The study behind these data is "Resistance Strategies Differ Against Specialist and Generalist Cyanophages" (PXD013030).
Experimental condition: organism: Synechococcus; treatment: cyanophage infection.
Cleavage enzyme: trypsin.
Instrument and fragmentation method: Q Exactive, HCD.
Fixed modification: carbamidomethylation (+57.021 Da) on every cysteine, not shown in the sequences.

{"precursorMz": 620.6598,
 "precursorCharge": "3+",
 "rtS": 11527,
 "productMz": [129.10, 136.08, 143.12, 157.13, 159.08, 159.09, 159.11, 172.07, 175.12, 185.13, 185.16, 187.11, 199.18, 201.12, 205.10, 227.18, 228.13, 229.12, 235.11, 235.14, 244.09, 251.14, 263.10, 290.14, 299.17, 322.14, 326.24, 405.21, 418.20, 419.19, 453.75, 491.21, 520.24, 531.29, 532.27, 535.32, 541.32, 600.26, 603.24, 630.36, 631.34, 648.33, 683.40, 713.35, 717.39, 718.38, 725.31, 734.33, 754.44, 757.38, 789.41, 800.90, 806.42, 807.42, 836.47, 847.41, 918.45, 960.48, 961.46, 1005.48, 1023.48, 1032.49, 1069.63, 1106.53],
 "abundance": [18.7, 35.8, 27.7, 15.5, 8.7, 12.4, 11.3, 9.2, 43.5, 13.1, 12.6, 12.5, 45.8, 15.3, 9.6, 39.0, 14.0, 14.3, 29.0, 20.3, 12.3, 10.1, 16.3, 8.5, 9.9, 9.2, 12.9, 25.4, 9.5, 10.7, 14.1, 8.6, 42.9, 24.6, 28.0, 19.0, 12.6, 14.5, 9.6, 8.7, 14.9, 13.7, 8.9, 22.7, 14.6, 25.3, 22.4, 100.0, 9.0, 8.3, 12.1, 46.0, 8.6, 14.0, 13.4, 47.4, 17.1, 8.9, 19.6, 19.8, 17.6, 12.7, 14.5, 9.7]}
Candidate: LLVLDEATSALDVDTER
Reliability: 0.99
Chemical formula: C79H134N20O31
Intensity explained: 35%
Ions assigned: 734.33 y6, 847.41 y7, 199.18 a2, 175.12 y1, 520.24 y4, 227.18 b2, 405.21 y3, 1005.48 y9, 918.45 y8, 326.24 b3, 1106.53 y10, 754.44 b7, 683.40 b6